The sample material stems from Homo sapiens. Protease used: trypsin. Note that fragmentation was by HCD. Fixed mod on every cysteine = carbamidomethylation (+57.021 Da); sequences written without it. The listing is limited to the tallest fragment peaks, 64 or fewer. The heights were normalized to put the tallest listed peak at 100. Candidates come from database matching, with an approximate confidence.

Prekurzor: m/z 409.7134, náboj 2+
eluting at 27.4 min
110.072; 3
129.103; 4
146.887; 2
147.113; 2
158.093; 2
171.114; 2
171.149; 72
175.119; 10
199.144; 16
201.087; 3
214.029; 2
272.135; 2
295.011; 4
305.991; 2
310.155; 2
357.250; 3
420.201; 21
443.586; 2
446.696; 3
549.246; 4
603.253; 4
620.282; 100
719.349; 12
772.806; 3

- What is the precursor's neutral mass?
  817.412 Da, which is the difference m/z − 1.00728 multiplied by 2.

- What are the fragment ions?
  620.282 -> y5+; 171.149 -> a2+; 420.201 -> y3+; 199.144 -> b2+; 719.349 -> y6+; 175.119 -> y1+; 549.246 -> y4+; 603.253 -> y5-NH3+; 201.087 -> AE internal; 171.114 -> VA internal; 272.135 -> y2-NH3+; 158.093 -> y1-NH3+

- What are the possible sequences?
  VVAEMNR
Confidence: high